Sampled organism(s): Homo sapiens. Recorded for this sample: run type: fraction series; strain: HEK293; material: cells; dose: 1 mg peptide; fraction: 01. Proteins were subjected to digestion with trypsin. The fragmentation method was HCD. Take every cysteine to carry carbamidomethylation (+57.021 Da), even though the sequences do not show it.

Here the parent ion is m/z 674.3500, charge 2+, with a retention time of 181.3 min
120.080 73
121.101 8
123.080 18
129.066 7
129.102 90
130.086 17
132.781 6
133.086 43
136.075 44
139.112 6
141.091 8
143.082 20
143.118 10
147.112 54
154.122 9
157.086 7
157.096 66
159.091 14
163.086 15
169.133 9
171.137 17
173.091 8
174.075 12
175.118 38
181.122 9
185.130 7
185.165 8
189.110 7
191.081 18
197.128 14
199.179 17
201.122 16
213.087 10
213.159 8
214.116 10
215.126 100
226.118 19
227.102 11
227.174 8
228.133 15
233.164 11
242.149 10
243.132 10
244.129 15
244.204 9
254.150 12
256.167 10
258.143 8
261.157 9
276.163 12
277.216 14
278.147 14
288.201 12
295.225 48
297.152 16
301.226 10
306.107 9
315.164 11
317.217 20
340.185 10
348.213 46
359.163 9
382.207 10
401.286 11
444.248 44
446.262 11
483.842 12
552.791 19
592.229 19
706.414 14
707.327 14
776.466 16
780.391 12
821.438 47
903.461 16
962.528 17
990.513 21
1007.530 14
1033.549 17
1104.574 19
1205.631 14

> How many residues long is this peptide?
11 residues in total.

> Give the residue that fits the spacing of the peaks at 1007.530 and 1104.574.
Gap: 97.044 | Match: proline (P) | Residue mass: 97.053

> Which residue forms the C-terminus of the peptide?
K, that is, lysine.

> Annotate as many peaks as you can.
147.112 -> y1 +K | 317.217 -> y3 +GL | 446.262 -> y4 +E | 706.414 -> y6 +LF | 821.438 -> y7 +D | 1007.530 -> y8 +W | 1104.574 -> y9 +P | 552.791 -> y9 2+ | 157.096 -> b1 +[+43.0058]-I | 244.129 -> b2 +S | 130.086 -> y1-NH3 | 226.118 -> b2-H2O | 129.102 -> a1 | 120.080 -> imm. F | 159.091 -> imm. W

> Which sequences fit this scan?
[+43.0058]-ISPWDLFEGLK, confident

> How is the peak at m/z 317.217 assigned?
m/z 317.217 is identified as y3, representing the last 3 residues (GLK), charge 1+.

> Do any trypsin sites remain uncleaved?
No, none.